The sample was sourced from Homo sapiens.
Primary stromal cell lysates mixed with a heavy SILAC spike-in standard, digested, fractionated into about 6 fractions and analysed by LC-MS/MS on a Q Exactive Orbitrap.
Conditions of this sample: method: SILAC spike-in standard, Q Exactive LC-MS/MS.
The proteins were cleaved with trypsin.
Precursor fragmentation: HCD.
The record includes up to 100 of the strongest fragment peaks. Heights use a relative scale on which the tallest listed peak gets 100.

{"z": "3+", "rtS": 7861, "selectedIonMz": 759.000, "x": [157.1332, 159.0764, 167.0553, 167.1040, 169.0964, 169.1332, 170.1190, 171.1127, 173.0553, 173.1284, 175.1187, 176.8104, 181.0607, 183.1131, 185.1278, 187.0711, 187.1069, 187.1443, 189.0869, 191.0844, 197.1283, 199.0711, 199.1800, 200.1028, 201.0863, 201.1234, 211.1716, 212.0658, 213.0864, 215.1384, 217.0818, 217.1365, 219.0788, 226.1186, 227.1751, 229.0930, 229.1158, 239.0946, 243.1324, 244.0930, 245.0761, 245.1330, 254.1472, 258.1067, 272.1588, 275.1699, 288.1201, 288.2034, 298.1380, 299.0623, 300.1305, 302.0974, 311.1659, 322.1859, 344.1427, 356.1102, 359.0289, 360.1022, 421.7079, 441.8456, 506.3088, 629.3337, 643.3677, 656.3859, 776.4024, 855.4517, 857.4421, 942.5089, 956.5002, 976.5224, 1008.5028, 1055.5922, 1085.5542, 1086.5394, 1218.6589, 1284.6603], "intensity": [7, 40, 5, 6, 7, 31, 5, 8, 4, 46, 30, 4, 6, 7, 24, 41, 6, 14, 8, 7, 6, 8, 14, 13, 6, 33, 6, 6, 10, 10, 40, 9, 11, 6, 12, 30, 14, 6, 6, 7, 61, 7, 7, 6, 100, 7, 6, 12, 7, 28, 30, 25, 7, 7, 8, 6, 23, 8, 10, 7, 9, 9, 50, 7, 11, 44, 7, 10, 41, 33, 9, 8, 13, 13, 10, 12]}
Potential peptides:
1) GEDEDEVSEAQETPDHAIFR via the M+1 peak | 0.90
Formula: C94H140N26O40
Calculated monoisotopic mass: 2272.9720 Da
Share of listed intensity explained: 26%
Backbone bonds with an ion: 9 of 19
Organism: Homo sapiens
Observed mass: 2273.978 Da (M+1 peak)
Explained peaks:
  175.1187 y1 +R
  322.1859 y2 +F
  506.3088 y4 +AI
  643.3677 y5 +H
  855.4517 y7 +PD
  956.5002 y8 +T
  1085.5542 y9 +E
  187.0711 b2 +GE
  302.0974 b3 +D
  159.0764 a2
  288.1201 internal SEA
  344.1427 internal DEV
  360.1022 internal DED